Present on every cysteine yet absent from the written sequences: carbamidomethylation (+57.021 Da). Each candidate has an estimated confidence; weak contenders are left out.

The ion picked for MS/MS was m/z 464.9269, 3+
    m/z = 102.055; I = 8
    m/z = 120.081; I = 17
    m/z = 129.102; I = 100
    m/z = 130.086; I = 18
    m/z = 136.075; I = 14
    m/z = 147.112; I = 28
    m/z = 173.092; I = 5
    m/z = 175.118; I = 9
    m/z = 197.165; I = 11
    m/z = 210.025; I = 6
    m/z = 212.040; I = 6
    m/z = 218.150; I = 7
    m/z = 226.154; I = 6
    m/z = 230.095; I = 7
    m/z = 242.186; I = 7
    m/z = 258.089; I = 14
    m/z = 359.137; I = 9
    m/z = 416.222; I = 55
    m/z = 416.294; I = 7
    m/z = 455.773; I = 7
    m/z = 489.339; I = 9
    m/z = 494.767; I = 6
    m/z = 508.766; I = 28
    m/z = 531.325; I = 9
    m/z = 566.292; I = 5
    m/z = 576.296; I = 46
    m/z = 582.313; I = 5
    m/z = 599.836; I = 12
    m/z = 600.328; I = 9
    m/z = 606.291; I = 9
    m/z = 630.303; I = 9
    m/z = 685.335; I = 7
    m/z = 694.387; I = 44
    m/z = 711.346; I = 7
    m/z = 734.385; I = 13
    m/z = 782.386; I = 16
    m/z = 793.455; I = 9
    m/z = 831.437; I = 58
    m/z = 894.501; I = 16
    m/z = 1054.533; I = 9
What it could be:
1. KIPCTVYDRLK (confident, 99%)
Theoretical neutral mass: 1391.7595 Da
Share of listed intensity explained: 47%
Order not shown by the fragments: K1-I2, R9-L10
Interpreted peaks: 129.10 is y1-H2O, 576.30 is y9^2+, 694.39 is y5, 147.11 is y1, 130.09 is y1-NH3, 894.50 is y7, 136.08 is imm. Y, 359.14 is internal-PCT, 531.33 is y4, 793.46 is y6, 1054.53 is y8, 242.19 is b2, 416.29 is y3

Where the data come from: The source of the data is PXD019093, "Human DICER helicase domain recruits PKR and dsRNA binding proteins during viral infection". Origin (species): Homo sapiens. Experimental condition: material: cell lysate; treatment: Sindbis virus (SINV-GFP) infection; extract: anti-HA immunoprecipitation. Measured on Q Exactive.